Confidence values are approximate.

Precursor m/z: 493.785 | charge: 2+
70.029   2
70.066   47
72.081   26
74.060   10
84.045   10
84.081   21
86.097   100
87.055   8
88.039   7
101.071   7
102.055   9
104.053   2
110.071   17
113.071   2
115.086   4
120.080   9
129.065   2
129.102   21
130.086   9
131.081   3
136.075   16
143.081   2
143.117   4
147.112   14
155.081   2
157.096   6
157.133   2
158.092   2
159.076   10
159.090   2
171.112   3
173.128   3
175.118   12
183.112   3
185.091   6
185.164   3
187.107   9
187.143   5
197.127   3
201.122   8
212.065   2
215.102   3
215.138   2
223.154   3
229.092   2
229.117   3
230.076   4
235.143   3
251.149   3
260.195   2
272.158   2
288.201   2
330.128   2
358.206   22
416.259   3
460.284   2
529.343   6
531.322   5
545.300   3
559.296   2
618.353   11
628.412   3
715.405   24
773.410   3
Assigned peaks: 175.118 [y1 +R] | 460.284 [y4 +TLA] | 531.322 [y5 +A] | 618.353 [y6 +S] | 715.405 [y7 +P] | 358.206 [y7^2+] | 159.076 [b2 +TG] | 272.158 [b3 +L] | 158.092 [y1-NH3] | 74.060 [a1] | 131.081 [a2] | 143.117 [GL-CO internal] | 157.096 [PS-CO internal] | 171.112 [GL internal] | 185.091 [PS internal] | 187.143 [TL-CO internal] | 197.127 [TL-H2O internal] | 215.138 [TL internal] | 70.066 [imm P] | 86.097 [imm L/I]
Assignment: TGLPSATLAR
Confidence in the match: secure, 99%
Alternatives: none in contention
Modifications: none; Chemical formula: C42H75N13O14; Calculated monoisotopic mass: 985.5556 Da; Source protein: Epidermal growth factor receptor pathway substrate 15 (EPS15, A0A671VFY9); Location: 309-318; Protein's organism: Sparus aurata; Neutral mass: 985.555 Da

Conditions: The origin of the sample is Sparus aurata. The sample: material: skin mucus; treatment: hypoxia. Cleaved with trypsin. Acquisition instrument: Q Exactive.